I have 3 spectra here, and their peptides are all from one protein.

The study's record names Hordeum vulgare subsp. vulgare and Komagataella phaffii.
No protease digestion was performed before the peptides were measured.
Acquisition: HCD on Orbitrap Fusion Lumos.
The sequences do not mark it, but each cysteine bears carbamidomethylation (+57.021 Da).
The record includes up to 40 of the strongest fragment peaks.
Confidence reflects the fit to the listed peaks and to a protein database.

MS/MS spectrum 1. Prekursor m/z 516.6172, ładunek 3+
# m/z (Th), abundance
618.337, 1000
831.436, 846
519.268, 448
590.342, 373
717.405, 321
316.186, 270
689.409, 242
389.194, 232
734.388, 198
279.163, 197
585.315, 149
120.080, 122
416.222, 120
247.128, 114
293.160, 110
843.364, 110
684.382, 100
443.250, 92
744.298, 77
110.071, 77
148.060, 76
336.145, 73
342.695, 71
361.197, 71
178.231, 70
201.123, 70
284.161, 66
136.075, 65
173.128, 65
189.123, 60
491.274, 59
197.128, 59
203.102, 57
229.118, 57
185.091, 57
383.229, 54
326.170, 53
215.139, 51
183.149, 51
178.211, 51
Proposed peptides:
* RGSAFVVPPGHPVVE (99%)
Fragment matches:
- immonium H, 110.07
- immonium F, 120.08
- y1, 148.06
- internal VP, 197.13
- y2-H2O, 229.12
- y2, 247.13
- internal PPGH, 389.19
- y8²⁺, 416.22
- y4, 443.25
- a5, 491.27
- b5, 519.27
- internal PPGHPV, 585.32
- a6, 590.34
- b6, 618.34
- a7, 689.41
- b7, 717.41
- y7, 734.39
- y8, 831.44

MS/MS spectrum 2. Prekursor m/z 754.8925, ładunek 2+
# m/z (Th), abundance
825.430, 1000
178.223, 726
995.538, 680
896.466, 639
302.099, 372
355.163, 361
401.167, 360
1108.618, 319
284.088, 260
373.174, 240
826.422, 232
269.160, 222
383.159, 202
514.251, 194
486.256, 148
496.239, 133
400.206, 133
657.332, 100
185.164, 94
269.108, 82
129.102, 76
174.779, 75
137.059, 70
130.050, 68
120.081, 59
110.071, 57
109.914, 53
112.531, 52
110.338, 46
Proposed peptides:
* EGDVIVAPAGSIMHL (99%)
Fragment matches:
- immonium H, 110.07
- internal MH, 269.11
- y2, 269.16
- b3-H2O, 284.09
- b3, 302.10
- a4, 373.17
- b4-H2O, 383.16
- y3, 400.21
- b4, 401.17
- a5, 486.26
- b5-H2O, 496.24
- b5, 514.25
- y8, 825.43
- y9, 896.47
- y10, 995.54
- y11, 1108.62

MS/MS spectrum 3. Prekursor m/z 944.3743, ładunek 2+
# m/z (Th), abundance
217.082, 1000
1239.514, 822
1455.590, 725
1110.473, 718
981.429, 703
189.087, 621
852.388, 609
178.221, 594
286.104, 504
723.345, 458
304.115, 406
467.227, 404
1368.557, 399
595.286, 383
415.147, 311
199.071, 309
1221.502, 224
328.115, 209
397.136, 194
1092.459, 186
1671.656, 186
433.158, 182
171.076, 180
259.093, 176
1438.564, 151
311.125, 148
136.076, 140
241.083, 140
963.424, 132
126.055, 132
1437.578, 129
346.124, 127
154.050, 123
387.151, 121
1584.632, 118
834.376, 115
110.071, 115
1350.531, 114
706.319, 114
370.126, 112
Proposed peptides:
* SESESEEEEEQQRYE (99%)
Fragment matches:
- immonium Y, 136.08
- a2, 189.09
- b2-H2O, 199.07
- b2, 217.08
- internal EE-H2O, 241.08
- internal EE, 259.09
- b3-H2O, 286.10
- b3, 304.12
- y2, 311.13
- internal ESE-H2O, 328.12
- internal ESE, 346.12
- internal EEQ, 387.15
- b4-H2O, 415.15
- b4, 433.16
- y3, 467.23
- y4, 595.29
- y5-NH3, 706.32
- y5, 723.35
- y6-H2O, 834.38
- y6, 852.39
- y7-H2O, 963.42
- y7, 981.43
- y8-H2O, 1092.46
- y8, 1110.47
- y9-H2O, 1221.50
- y9, 1239.51
- y10, 1368.56
- y11-H2O, 1437.58
- y11-NH3, 1438.56
- y11, 1455.59
- y12, 1584.63
- y13, 1671.66

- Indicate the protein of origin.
  Cupin type-1 domain-containing protein (LOC123446973, A0A8I6X8S0, Hordeum vulgare).

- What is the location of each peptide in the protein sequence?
  EGDVIVAPAGSIMHL (268-282), SESESEEEEEQQRYE (493-507), RGSAFVVPPGHPVVE (515-529).

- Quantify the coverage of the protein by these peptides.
  The protein has 637 residues and they cover 45 of them (7%).